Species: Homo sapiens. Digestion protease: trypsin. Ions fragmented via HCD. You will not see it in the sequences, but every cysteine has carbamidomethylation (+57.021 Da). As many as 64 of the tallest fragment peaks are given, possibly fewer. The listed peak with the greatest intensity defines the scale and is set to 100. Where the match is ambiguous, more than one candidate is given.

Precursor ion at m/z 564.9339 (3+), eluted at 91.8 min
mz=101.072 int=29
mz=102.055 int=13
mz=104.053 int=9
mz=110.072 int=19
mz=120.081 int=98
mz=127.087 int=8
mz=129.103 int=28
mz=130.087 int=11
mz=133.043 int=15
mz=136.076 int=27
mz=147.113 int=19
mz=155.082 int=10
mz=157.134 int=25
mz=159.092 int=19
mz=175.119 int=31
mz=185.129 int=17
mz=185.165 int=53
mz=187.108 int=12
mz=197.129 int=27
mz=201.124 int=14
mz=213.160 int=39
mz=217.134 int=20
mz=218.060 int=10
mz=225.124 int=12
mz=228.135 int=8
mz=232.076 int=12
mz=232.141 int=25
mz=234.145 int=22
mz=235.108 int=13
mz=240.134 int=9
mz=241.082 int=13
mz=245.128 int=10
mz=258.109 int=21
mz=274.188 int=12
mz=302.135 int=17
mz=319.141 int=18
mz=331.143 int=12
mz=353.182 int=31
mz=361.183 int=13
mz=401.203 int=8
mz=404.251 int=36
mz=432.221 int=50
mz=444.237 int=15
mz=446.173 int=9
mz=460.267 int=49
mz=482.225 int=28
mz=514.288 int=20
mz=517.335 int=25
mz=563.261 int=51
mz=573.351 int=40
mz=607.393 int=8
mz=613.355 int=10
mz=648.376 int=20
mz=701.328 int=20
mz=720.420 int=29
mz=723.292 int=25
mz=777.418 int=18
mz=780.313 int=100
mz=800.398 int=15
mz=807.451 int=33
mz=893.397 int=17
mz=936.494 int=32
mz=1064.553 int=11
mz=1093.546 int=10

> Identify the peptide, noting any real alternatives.
ALACVADVLGCMAEGR [99%]

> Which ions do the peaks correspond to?
102.055: immonium E | 104.053: immonium M | 133.043: immonium C(cam) | 157.134: a2 | 175.119: y1 | 185.129: b2 | 232.141: y2 | 258.109: internal-AEG | 331.143: internal-ACV | 361.183: y3 | 432.221: y4 | 446.173: internal-CVAD | 563.261: y5 | 701.328: b7 | 723.292: y6 | 780.313: y7 | 800.398: b8 | 893.397: y8